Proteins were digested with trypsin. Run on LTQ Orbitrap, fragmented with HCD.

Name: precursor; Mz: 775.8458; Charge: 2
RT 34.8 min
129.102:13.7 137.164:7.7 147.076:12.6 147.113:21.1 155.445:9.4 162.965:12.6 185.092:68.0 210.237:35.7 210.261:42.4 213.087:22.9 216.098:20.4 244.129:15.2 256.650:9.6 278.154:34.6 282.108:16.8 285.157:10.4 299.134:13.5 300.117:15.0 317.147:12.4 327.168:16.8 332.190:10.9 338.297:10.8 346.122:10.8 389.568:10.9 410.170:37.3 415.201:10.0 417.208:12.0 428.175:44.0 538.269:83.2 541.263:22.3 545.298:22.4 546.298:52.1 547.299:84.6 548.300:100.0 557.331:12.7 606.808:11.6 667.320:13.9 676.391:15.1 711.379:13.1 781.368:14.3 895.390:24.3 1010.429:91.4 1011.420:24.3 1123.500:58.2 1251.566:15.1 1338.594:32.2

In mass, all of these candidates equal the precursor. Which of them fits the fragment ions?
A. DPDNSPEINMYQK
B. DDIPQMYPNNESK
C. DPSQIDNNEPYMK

Selected: C, DPSQIDNNEPYMK. The b and y ions that match come to 3 for A, 1 for B and 14 for C.

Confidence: 0.99
What each peak is: {"129.102": "y1-H2O", "147.113": "y1", "185.092": "a2", "213.087": "b2", "216.098": "int(SQ)", "278.154": "y2", "282.108": "b3-H2O", "300.117": "b3", "410.170": "b4-H2O", "428.175": "b4", "538.269": "y4", "541.263": "b5", "667.320": "y5", "781.368": "y6", "895.390": "y7", "1010.429": "y8", "1123.500": "y9", "1251.566": "y10", "1338.594": "y11"}